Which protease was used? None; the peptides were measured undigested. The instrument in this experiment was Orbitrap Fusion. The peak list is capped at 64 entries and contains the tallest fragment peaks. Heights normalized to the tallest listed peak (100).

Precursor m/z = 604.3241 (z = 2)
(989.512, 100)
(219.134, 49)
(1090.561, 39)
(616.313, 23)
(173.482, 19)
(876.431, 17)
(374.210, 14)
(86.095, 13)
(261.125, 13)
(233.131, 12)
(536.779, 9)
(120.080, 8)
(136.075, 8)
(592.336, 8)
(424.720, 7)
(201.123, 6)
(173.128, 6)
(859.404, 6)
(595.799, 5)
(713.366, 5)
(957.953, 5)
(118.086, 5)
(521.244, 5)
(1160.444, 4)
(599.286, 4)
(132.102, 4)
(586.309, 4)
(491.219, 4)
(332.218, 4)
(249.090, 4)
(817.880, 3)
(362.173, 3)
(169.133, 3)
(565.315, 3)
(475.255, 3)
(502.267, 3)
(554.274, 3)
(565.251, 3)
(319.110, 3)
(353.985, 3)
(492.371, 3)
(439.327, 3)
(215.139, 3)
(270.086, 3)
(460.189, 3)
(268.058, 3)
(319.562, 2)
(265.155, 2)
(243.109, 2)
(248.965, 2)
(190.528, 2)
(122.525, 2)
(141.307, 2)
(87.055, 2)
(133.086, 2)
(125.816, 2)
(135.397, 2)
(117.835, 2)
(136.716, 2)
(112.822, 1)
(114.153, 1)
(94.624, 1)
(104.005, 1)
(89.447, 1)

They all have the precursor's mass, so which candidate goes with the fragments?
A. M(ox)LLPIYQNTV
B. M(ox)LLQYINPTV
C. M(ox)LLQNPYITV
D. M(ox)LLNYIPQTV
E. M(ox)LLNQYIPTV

The answer is C.

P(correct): 99%
Fragment annotation: y1 at 118.09 | y2 at 219.13 | y3 at 332.22 | y5 at 592.34 | b2 at 261.13 | b3 at 374.21 | b4 at 502.27 | b5 at 616.31 | b6 at 713.37 | b7 at 876.43 | b8 at 989.51 | b9 at 1090.56 | y2-H2O at 201.12 | b5-NH3 at 599.29 | b7-NH3 at 859.40 | a2 at 233.13 | IT internal at 215.14 | QN internal at 243.11 | PYIT internal at 475.26 | imm L/I at 86.10 | imm N at 87.06 | imm Y at 136.08